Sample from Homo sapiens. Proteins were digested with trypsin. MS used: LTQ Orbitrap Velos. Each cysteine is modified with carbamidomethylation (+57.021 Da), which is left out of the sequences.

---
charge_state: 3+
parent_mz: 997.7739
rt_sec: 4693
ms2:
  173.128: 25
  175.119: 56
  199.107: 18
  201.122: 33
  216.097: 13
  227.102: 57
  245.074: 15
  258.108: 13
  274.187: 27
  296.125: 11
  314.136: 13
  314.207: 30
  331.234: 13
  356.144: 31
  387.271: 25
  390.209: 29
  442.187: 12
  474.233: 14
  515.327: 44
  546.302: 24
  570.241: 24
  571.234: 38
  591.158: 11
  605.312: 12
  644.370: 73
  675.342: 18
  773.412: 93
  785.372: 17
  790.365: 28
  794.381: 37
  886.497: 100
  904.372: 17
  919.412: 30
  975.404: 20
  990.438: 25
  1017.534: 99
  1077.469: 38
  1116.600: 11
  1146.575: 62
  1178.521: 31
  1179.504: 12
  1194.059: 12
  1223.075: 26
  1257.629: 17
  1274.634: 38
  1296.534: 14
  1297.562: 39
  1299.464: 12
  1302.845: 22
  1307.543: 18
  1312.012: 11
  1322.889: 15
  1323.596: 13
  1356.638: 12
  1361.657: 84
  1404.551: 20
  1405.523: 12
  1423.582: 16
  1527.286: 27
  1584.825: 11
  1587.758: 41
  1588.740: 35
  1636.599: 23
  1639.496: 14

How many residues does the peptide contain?
26 residues.

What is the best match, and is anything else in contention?
SLLCGEDEAADENPESQEMLEEQLVR (prob. 99%)

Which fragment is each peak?
175.119 -> y1; 274.187 -> y2; 387.271 -> y3; 515.327 -> y4; 644.370 -> y5; 773.412 -> y6; 886.497 -> y7; 1017.534 -> y8; 1146.575 -> y9; 1274.634 -> y10; 1361.657 -> y11; 1587.758 -> y13; 794.381 -> y13²⁺; 201.122 -> b2; 314.207 -> b3; 474.233 -> b4; 904.372 -> b8; 975.404 -> b9; 1404.551 -> b13; 785.372 -> y13-H2O²⁺; 173.128 -> a2; 199.107 -> PE-CO internal; 216.097 -> SQ internal; 227.102 -> PE internal; 245.074 -> ED internal; 258.108 -> QE internal; 296.125 -> PES-H2O internal; 314.136 -> PES internal; 571.234 -> PESQE internal
Probably co-isolated: VLDNYLTSPLPEEVDETSAEDEGVSQR, 3+, precursor 998.14. Ions: 390.209 -> y3; 675.342 -> y6; 790.365 -> y7; 919.412 -> y8; 990.438 -> y9; 1077.469 -> y10; 1178.521 -> y11